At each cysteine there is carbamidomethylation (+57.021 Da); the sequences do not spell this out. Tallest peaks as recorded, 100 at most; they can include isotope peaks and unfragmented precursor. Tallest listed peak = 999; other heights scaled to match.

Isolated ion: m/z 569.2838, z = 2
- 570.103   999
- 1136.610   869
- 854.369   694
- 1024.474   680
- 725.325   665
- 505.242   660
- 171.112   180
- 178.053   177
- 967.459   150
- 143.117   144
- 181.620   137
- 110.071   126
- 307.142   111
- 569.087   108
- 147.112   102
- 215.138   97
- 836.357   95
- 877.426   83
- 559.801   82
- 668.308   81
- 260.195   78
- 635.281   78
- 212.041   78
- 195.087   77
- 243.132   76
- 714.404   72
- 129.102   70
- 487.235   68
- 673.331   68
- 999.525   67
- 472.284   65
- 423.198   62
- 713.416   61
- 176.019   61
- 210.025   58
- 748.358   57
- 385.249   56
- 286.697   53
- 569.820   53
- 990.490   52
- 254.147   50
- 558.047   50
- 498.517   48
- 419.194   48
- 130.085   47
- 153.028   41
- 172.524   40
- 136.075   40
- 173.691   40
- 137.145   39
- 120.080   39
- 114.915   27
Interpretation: IGIEGYPTCK [firm]
Modifications: only the fixed ones | Formula: C50H80N12O16S | Share of listed intensity explained: 50% | Bonds covered: 8 of 9
Fragment ions: y1-H2O+ at 129.10; y1-NH3+ at 130.09; imm. Y at 136.08; a2+ at 143.12; y1+ at 147.11; b2+ at 171.11; internal IE-CO at 215.14; internal IE at 243.13; y2+ at 307.14; internal GYPT at 419.19; y4-H2O+ at 487.24; y4+ at 505.24; y5+ at 668.31; y6+ at 725.33; y7-H2O+ at 836.36; y7+ at 854.37; y8+ at 967.46; y9+ at 1024.47

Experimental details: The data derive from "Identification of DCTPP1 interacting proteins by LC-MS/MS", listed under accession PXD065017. This one is from Homo sapiens. Sample details: strain: HTR-8/SVneo; material: cell lysate; treatment: anti-HA immunoprecipitation; extract: anti-HA immunoprecipitate, in-gel tryptic digest. Enzymatic digestion was performed using trypsin. Acquired on Orbitrap Eclipse. Peaks come from MaxQuant's processed lists, in which most multiply charged fragments are given as 1+.